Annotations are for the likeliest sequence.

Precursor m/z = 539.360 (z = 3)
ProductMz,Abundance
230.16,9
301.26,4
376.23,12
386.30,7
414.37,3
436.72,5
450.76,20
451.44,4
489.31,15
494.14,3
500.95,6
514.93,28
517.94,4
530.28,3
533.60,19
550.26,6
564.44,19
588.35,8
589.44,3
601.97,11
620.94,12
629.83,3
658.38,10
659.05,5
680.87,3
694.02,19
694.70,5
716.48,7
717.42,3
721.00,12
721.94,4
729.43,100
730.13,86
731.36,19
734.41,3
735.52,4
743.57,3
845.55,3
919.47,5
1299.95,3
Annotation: 301.26 (b1), 376.23 (y1), 450.76 (b4++), 489.31 (y2), 514.93 (b5++), 533.60 (p-H2O+++), 564.44 (b6++), 588.35 (y3), 589.44 (y3 isotope), 601.97 (y6++), 620.94 (b7++), 658.38 (y7++), 716.48 (y4), 717.42 (y4 isotope), 743.57 (a3), 845.55 (y5)
Assignment: [TMT6plex]-ALK[TMT6plex]EQVIK[TMT6plex] [near certain]
Formula: C66[13C]12H137N14[15N]3O18
Theoretical neutral mass: 1615.0641 Da
Matched intensity: 36%
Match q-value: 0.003
From protein: S-adenosylmethionine synthase isoform type-1 (Mat1a, P13444)
Protein positions: 222-229
Termini: one end was not made by the enzyme
Residues whose order the peaks leave open: none

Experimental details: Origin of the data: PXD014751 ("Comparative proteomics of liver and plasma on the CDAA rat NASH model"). The sample is from Rattus norvegicus. Experimental condition: strain: Han Wistar (RjHan:WI); time: 12 weeks on diet; diet: CDAA and CSAA animals mixed in one TMT plex. Digestion: trypsin. Fragmentation: CID; instrument: Orbitrap Fusion Lumos. Fragments were measured at unit resolution, so match them within 0.5 m/z.